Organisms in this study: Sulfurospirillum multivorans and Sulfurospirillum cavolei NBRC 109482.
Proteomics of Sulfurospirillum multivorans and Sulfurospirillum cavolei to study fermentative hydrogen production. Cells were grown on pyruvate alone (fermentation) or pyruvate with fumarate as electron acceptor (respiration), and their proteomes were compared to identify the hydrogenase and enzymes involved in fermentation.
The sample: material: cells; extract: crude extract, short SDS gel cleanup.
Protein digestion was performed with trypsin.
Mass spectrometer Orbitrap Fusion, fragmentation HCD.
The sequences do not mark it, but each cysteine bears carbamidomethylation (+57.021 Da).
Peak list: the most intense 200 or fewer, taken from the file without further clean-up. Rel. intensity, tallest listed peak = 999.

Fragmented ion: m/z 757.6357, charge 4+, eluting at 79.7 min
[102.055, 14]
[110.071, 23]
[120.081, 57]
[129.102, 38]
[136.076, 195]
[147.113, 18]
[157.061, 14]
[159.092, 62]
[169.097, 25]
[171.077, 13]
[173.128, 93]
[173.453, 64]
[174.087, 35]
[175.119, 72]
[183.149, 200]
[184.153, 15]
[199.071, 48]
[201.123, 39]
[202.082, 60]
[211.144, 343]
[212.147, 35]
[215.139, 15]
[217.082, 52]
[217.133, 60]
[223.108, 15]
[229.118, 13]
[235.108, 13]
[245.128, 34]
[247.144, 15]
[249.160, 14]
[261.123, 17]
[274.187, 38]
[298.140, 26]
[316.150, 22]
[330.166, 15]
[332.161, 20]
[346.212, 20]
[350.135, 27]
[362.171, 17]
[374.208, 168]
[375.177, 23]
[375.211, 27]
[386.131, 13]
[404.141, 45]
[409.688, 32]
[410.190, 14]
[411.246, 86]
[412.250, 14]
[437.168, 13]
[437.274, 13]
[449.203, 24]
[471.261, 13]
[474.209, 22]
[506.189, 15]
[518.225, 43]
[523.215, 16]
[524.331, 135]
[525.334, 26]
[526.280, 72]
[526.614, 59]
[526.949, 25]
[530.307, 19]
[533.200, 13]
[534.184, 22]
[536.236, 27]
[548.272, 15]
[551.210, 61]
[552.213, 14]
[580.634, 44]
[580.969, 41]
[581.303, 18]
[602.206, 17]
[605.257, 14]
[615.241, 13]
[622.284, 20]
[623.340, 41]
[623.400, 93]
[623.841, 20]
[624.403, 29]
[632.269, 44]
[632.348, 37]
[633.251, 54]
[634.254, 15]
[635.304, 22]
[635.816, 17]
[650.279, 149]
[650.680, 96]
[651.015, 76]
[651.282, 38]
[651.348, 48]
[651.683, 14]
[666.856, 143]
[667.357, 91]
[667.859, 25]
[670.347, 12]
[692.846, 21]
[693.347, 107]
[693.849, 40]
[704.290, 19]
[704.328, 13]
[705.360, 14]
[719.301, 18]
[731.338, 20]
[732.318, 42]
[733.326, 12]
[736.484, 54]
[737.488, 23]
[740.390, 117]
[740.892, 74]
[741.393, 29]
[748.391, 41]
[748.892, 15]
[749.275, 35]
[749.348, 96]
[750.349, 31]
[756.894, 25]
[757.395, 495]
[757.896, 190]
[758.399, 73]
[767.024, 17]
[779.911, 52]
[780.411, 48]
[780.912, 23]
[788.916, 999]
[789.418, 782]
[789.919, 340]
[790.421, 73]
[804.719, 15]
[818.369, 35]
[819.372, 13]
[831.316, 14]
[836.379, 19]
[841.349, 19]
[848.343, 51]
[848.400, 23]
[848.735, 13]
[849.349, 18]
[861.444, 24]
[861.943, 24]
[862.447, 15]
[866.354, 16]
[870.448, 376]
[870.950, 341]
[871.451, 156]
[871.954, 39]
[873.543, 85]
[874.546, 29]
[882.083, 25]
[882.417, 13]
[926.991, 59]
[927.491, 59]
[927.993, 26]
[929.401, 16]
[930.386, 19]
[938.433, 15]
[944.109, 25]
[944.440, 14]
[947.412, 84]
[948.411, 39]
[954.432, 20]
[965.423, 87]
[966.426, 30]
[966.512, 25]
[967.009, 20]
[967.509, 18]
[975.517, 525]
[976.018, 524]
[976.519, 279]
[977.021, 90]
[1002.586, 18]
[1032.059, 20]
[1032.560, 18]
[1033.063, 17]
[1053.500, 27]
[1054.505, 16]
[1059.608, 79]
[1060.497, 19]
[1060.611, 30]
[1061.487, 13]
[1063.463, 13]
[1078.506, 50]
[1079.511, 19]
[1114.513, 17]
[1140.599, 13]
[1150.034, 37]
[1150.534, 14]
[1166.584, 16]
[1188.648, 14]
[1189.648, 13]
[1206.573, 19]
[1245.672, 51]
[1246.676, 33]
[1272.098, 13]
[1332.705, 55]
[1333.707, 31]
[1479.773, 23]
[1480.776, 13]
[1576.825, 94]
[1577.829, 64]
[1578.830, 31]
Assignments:
102.055,imm. E
110.071,imm. H
120.081,imm. F
136.076,imm. Y
174.087,a2
175.119,y1
183.149,IP-CO internal
184.153,IP-CO internal iso1
199.071,SE-H2O internal
202.082,b2
211.144,IP internal
212.147,IP internal iso1
217.082,SE internal
217.133,PF-CO internal
235.108,FS internal
245.128,PF internal
247.144,FV internal
261.123,YP internal
274.187,y2
298.140,VSE-H2O internal
316.150,VSE internal
330.166,SEI internal
332.161,PFS internal
346.212,FVV internal
350.135,SDF internal
362.171,DFV internal
374.208,PLY internal
375.211,PLY internal iso1
386.131,b4-H2O
404.141,b4
411.246,y3
412.250,y3 iso1
437.168,SSDF internal
437.274,y7²⁺
449.203,SDFV internal
471.261,PLYP internal
518.225,PFSGE internal
523.215,a5
524.331,y4
525.334,y4 iso1
526.280,y14³⁺
526.614,y14³⁺ iso1
526.949,y14³⁺ iso2
530.307,y9²⁺
533.200,b5-H2O
534.184,b5-NH3
551.210,b5
552.213,b5 iso1
580.634,y15³⁺
580.969,y15³⁺ iso1
581.303,y15³⁺ iso2
622.284,a6
623.340,y11²⁺
623.400,y5
623.841,y11²⁺ iso1
624.403,y5 iso1
632.269,b6-H2O
633.251,b6-NH3
634.254,b6-NH3 iso1
650.279,b6
650.680,y17³⁺
651.015,y17³⁺ iso1
651.282,b6 iso1
651.348,y17³⁺ iso2
651.683,y17³⁺ iso3
666.856,y12²⁺
667.357,y12²⁺ iso1
667.859,y12²⁺ iso2
705.360,PLYPFS internal
731.338,b7-H2O
732.318,b7-NH3
733.326,b7-NH3 iso1
736.484,y6
737.488,y6 iso1
740.390,y13²⁺
740.892,y13²⁺ iso1
741.393,y13²⁺ iso2
749.348,b7
750.349,b7 iso1
779.911,y14-H2O²⁺
780.411,y14-H2O²⁺ iso1
780.912,y14-H2O²⁺ iso2
788.916,y14²⁺
789.418,y14²⁺ iso1
789.919,y14²⁺ iso2
790.421,y14²⁺ iso3
818.369,b8-H2O
819.372,b8-H2O iso1
836.379,b8
861.444,y15-H2O²⁺
861.943,y15-H2O²⁺ iso1
862.447,y15-H2O²⁺ iso2
870.448,y15²⁺
870.950,y15²⁺ iso1
871.451,y15²⁺ iso2
871.954,y15²⁺ iso3
873.543,y7
874.546,y7 iso1
926.991,y16²⁺
927.491,y16²⁺ iso1
927.993,y16²⁺ iso2
947.412,b9-H2O
948.411,b9-H2O iso1
965.423,b9
966.426,b9 iso1
966.512,y17-H2O²⁺
967.009,y17-H2O²⁺ iso1
967.509,y17-H2O²⁺ iso2
975.517,y17²⁺
976.018,y17²⁺ iso1
976.519,y17²⁺ iso2
977.021,y17²⁺ iso3
1002.586,y8
1032.059,y18²⁺
1032.560,y18²⁺ iso1
1033.063,y18²⁺ iso2
1059.608,y9
1060.497,b10-H2O
1060.611,y9 iso1
1061.487,b10-NH3
1078.506,b10
1079.511,b10 iso1
1188.648,y10
1189.648,y10 iso1
1245.672,y11
1246.676,y11 iso1
1332.705,y12
1333.707,y12 iso1
1479.773,y13
1480.776,y13 iso1
1576.825,y14
1577.829,y14 iso1
1578.830,y14 iso2
Candidates:
1. NSSDFVVSEIPLYPFSGEGEHLVLHVR, confident
PTMs: none
Error: -0.0 ppm
Share of listed intensity explained: 81%
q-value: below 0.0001
Protein: tRNA pseudouridine synthase D (truD, A0AA86ALB5)
Residues: 19-45